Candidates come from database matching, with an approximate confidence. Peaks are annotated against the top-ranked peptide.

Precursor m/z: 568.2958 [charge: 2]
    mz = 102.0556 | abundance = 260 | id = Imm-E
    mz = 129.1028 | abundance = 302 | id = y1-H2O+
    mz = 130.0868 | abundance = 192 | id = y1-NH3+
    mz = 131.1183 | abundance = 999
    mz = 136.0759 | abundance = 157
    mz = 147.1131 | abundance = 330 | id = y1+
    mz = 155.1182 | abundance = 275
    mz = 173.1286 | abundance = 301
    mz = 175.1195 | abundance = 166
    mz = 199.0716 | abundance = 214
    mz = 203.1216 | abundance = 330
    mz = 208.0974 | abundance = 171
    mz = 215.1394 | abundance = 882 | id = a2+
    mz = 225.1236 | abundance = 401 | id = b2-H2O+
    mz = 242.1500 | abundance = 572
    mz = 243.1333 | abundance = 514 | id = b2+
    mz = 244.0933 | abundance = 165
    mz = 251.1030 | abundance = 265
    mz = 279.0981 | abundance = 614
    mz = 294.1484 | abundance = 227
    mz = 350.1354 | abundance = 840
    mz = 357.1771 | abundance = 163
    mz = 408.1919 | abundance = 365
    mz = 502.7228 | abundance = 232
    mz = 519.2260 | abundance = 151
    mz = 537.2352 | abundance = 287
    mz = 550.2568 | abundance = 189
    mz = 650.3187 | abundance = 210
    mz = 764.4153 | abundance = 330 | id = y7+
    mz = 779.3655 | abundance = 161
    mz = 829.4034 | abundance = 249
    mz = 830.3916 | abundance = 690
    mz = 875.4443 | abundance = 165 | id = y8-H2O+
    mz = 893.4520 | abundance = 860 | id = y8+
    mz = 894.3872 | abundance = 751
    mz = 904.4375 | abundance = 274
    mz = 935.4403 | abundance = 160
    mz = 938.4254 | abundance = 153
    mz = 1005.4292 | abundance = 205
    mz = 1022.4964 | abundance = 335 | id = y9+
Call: LEETNSTLTK 90%
PTMs: none | Mass error: +0.2 ppm | Source protein: Rho-associated protein kinase (ROCK1, A0A8V0XRE1) | Protein positions: 943-952 | Species: Gallus gallus | Residues whose order the peaks leave open: T4-T9

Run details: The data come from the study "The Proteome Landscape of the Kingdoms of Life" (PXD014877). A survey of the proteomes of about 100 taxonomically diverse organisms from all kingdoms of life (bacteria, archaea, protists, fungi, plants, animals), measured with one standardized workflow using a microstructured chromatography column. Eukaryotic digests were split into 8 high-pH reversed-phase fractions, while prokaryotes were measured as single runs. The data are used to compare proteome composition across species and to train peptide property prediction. The protein sample was treated with trypsin for digestion. The spectra come from Q Exactive, and fragmentation was by HCD.